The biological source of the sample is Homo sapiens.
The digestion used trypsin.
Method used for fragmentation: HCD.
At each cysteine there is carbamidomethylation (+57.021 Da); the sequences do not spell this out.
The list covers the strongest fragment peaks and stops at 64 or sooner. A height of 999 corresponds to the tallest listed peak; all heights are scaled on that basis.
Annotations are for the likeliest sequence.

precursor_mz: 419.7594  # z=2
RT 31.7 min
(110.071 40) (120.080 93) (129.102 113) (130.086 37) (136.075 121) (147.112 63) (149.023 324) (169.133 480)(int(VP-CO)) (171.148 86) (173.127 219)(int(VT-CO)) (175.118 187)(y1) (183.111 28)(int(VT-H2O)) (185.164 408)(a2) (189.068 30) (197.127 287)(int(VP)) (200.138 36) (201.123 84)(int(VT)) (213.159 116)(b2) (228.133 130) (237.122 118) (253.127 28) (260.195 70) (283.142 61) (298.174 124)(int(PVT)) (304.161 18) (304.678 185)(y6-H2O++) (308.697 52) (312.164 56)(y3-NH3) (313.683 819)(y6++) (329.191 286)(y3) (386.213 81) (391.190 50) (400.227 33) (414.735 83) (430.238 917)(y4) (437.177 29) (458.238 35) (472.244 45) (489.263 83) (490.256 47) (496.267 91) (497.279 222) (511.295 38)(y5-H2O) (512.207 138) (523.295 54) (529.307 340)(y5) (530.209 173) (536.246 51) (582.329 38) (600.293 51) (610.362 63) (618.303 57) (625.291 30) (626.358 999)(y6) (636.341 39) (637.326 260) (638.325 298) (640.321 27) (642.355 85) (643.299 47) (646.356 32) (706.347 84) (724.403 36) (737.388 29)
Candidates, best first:
1) LVPVTPGR (0.99)
Chemical formula: C38H67N11O10; Calculated monoisotopic mass: 837.5072 Da; Error: -3.6 ppm; Explained intensity: 59%; Cleavages seen: 5 of 7; From protein: Polyribonucleotide 5'-hydroxyl-kinase Clp1 (CLP1, Q92989); Protein positions: 352-359; Organism: Homo sapiens